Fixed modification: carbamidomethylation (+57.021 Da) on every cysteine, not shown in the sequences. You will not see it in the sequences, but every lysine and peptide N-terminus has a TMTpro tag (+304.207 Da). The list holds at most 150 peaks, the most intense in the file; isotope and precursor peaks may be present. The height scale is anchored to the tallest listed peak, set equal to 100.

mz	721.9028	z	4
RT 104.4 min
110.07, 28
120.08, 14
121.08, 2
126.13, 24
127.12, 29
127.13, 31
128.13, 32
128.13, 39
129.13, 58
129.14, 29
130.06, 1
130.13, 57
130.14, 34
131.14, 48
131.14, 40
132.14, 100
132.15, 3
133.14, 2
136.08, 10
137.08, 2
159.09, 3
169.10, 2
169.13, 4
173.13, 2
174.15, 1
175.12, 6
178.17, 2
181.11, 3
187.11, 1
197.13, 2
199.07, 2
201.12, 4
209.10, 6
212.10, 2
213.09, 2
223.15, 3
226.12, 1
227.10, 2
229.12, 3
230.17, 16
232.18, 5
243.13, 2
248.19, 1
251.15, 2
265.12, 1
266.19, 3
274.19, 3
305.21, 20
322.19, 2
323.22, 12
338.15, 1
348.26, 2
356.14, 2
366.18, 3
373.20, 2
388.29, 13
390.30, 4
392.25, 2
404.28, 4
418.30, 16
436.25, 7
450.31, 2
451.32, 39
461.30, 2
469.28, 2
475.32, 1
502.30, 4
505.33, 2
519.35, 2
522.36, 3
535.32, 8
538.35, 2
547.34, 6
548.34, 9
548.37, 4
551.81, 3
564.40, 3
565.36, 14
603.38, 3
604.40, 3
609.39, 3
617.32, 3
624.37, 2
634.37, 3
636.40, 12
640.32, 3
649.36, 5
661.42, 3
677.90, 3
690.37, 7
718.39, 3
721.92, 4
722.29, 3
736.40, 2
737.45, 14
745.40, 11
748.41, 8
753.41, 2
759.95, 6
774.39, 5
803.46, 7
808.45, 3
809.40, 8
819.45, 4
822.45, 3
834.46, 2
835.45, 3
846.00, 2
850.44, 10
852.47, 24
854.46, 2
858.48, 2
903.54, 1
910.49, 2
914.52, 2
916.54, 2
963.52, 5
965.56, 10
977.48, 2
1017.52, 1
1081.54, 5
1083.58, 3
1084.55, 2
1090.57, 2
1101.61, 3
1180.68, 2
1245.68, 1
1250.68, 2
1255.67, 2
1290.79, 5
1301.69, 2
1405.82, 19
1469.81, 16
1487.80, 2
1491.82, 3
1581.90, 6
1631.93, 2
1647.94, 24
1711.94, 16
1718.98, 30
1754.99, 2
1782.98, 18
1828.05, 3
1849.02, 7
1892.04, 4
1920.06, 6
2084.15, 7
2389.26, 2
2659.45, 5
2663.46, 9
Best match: LEM[Oxidation]DLKDLEAHIDTANK [99%]
PTMs: oxidation on M3
Molecular formula: C107[13C]21H213N25[15N]6O40S
Calculated mass: 2883.5833 Da
Explained intensity: 71%
Backbone bonds with an ion: 13 of 16
Protein match: Myosin-9 (Myh9, Q8VDD5)
Location: 1615-1631
Organism: Mus musculus
Neutral mass: 2883.582 Da
Order not fixed by the main ion series: M3-D4, L5-K6, L8-E9
Labelled peaks:
tag reporter 132.14
tag reporter 129.13
tag reporter 130.13
tag reporter 131.14
tag reporter 131.14
tag reporter 128.13
y1 451.32
tag reporter 130.14
tag reporter 128.13
tag reporter 127.13
b10-CH4SO 1718.98
tag reporter 127.12
tag reporter 129.14
imm H 110.07
y5 852.47
b9-CH4SO 1647.94
tag reporter 126.13
cleaved tag 305.21
b7-CH4SO 1405.82
b10 1782.98
b1 418.30
b9 1711.94
b7 1469.81
y4 737.45
y2 565.36
y3 636.40
b4-CH4SO 745.40
y6 965.56
y2-NH3 548.34
b4 809.40
b13-CH4SO 2084.15
b2 547.34
b6-CH4SO 1290.79
a1 390.30
int HID 366.18
b6^2+ 677.90
tag reporter 132.15
y7^2+ 551.81
int DLK 661.42
y5-NH3 835.45
a2 519.35
a10 1754.99
b5-CH4SO 858.48
y5-H2O 834.46
tag reporter 133.14
int AHI 322.19
int EAH 338.15

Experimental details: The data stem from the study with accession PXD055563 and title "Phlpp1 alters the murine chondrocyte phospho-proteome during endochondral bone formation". Species of origin: Mus musculus. Recorded for this sample: material: chondrocytes; extract: total protein (unenriched); fraction: 12. The protease used was trypsin. Acquisition instrument: Orbitrap Fusion Lumos.